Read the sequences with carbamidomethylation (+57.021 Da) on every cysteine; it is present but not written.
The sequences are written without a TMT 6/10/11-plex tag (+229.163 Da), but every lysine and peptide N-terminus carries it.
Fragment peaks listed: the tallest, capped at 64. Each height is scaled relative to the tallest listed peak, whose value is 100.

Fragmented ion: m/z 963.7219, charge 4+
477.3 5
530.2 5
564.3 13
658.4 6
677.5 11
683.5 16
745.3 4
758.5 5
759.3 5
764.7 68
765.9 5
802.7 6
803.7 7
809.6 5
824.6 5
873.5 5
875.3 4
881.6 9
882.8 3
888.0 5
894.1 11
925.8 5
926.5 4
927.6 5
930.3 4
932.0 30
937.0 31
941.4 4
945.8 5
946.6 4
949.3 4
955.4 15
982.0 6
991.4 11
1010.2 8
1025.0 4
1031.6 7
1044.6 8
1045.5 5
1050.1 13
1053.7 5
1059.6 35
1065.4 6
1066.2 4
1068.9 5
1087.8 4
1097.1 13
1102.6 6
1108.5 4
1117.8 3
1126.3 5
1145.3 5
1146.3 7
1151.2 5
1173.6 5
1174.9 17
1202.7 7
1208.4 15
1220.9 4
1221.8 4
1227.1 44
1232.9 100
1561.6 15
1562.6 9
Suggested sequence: TAQQSQGENGSEDNERCNSKEYGFLSTK (almost certain)
PTMs: only the fixed ones
Theoretical neutral mass: 3850.8637 Da
Precursor error: -1.3 ppm
Matched intensity: 45%
Bond coverage: 14 of 27
Source protein: Protein kinase C-like 1 (PKC1, P24583)
Position in protein: 65-92
Organism: Saccharomyces cerevisiae
Annotated peaks:
mz,ion
477.3,y_2
530.2,b_3
564.3,y_3
658.4,b_4
677.5,y_4
745.3,b_5
764.7,y_15+++
809.6,y_10++
824.6,y_5
873.5,b_6
881.6,y_6
932.0,y_20+++
937.0,b_21+++
991.4,b_22+++
1044.6,y_7
1045.5,y_7 M+1
1059.6,b_8
1097.1,b_25+++
1146.3,y_15++
1174.9,y_27+++
1561.6,b_13
1562.6,b_13 M+1

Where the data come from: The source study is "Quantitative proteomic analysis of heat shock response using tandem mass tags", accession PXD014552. The biological material was derived from Saccharomyces cerevisiae. Recorded for this sample: run type: fraction series; method: TMT 2-plex, multinotch SPS-MS3, Orbitrap Fusion; fraction: super-fraction 3. Fragment m/z values are accurate only to about 0.5.